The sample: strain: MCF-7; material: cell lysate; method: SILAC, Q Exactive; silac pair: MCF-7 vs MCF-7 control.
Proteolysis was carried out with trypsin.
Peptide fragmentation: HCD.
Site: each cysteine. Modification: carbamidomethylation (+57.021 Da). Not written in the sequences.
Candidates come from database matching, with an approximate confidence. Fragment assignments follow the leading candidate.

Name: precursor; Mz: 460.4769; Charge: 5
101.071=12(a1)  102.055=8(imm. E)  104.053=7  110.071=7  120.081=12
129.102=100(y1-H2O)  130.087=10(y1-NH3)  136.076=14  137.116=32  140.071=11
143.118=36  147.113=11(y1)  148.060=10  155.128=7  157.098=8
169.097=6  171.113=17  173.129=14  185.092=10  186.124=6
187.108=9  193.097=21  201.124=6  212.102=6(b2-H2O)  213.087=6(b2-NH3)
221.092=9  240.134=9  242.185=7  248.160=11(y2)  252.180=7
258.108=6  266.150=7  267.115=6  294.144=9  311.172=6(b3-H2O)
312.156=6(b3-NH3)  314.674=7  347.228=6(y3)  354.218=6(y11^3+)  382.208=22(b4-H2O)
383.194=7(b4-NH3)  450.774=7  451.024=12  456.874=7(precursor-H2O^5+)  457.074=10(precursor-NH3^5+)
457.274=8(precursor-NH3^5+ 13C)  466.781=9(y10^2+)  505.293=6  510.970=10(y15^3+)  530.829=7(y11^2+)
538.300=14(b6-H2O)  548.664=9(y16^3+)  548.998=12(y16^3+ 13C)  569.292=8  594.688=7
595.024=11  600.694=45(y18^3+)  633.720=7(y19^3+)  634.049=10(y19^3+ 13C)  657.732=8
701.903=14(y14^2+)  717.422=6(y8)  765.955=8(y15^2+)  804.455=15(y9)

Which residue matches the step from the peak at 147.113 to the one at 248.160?
gap=101.047; residue=threonine (T); residue mass=101.048

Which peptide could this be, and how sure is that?
QTVAVGVIKNVEKKSGGAGKVTK
Reliability: almost certain, 99%

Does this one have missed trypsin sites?
Cleavage did not occur after K9, K13, K14 and K20; the total is 4.

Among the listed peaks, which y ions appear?
y1, y2, y3, y8, y9, y10, y11, y14, y15, y16, y18 and y19.

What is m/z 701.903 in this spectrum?
The ion y14^2+ gives the peak at m/z 701.903; it corresponds to the last 14 residues (NVEKKSGGAGKVTK), charge 2+.